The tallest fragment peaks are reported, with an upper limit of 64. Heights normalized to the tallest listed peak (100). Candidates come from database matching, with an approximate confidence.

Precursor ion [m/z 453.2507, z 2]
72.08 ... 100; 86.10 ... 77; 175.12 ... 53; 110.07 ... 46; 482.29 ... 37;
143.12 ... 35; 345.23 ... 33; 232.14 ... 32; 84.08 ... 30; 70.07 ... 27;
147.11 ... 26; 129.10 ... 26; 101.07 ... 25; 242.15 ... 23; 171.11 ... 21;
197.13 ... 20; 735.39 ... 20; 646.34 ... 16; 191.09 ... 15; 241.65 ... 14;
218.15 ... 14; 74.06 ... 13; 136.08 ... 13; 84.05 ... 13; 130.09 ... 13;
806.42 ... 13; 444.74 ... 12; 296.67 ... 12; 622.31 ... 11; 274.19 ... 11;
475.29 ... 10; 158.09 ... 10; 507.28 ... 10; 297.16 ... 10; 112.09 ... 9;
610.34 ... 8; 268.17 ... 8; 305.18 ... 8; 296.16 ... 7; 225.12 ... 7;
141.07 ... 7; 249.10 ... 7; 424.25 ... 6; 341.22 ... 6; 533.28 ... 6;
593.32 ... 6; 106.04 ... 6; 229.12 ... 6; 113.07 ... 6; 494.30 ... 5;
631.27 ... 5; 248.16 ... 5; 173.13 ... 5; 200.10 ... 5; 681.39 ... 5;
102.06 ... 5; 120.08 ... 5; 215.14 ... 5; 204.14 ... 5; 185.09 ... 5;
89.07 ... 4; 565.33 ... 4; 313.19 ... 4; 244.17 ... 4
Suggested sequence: VALDTSATK (almost certain)
Modified residues: none; Error: +0.3 ppm; Matched intensity: 41%; Bond coverage: 6 of 8; Protein match: Fatty acid oxidation complex subunit alpha (fadJ1, A0ABY3YWH7); Position in protein: 129-137
Labelled peaks:
147.11	y1+
248.16	y2+
507.28	y5+
622.31	y6+
735.39	y7+
806.42	y8+
171.11	b2+
129.10	y1-H2O+
130.09	y1-NH3+
143.12	a2+
444.74	precursor-NH3++
72.08	imm V
74.06	imm T
84.08	imm K-NH3
86.10	imm L/I

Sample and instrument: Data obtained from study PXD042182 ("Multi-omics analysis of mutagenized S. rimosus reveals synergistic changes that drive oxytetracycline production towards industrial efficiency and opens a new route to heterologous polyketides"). Species of origin: Streptomyces rimosus subsp. rimosus. Experimental condition: material: cells. The digesting enzyme was trypsin. MS used: Q Exactive HF. These are deconvoluted peaks, so an ion of higher charge, the precursor included, can appear at its 1+ m/z.